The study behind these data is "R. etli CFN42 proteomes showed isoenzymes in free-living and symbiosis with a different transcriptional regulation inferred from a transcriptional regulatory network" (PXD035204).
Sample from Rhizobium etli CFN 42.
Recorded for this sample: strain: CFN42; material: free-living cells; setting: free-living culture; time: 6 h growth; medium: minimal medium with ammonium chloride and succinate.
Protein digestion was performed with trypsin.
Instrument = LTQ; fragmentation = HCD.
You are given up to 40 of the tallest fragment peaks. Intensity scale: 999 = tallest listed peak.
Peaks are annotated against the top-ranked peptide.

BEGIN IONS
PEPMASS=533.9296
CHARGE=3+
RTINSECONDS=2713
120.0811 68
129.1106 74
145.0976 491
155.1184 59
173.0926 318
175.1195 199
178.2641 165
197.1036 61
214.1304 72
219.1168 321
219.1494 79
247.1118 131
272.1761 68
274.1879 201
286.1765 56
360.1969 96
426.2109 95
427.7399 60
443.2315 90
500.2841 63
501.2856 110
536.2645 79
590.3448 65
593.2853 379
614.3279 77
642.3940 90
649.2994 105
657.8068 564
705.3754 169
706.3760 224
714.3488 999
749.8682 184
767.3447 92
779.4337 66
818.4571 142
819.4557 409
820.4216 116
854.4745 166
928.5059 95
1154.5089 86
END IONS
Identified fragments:
175.1195	y1+ +R
274.1879	y2+ +V
500.2841	y4+ +PE
614.3279	y5+ +N
443.2315	y7++ +RD
536.2645	y9++ +AD
593.2853	y10++ +N
657.8068	y11++ +E
714.3488	y12++ +L
749.8682	y13++ +A
173.0926	b2+ +TA
286.1765	b3+ +L
649.2994	y11-NH3++
145.0976	a2+
Ranked matches:
1. TALENADRDNPEVR	99%
Modified residues: none | Chemical formula: C64H106N22O26 | Error: +1.3 ppm | Share of listed intensity explained: 54% | Bonds covered: 10 of 13 | Organism: Rhizobium etli | Neutral mass: 1598.767 Da